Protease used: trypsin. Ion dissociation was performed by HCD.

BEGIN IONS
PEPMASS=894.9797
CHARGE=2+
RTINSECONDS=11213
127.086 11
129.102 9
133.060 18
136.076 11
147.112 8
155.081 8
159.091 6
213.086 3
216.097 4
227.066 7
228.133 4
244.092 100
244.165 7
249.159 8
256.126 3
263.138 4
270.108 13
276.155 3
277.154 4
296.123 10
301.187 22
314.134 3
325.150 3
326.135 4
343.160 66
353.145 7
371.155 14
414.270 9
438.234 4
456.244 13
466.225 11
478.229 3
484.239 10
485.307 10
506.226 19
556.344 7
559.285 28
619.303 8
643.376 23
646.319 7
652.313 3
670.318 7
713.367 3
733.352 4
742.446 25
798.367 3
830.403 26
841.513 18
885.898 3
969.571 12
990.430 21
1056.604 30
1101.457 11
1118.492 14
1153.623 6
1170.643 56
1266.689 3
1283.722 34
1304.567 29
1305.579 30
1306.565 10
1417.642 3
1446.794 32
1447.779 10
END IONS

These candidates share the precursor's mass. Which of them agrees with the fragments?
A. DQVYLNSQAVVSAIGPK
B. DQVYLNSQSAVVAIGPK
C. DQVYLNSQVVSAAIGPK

The answer is C, DQVYLNSQVVSAAIGPK.

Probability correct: 0.99
Fragment ions:
127.086: int(GP-CO)
129.102: y1-H2O
136.076: immonium Y
147.112: y1
155.081: int(GP)
216.097: a2
227.066: b2-NH3
228.133: int(QV)
244.092: b2
244.165: y2
249.159: int(YL-CO)
263.138: int(VY)
277.154: int(YL)
301.187: y3
325.150: b3-H2O
326.135: b3-NH3
343.160: b3
414.270: y4
478.229: a4
485.307: y5
506.226: b4
556.344: y6
619.303: b5
643.376: y7
733.352: b6
742.446: y8
841.513: y9
969.571: y10
1056.604: y11
1153.623: y12-NH3
1170.643: y12
1283.722: y13
1446.794: y14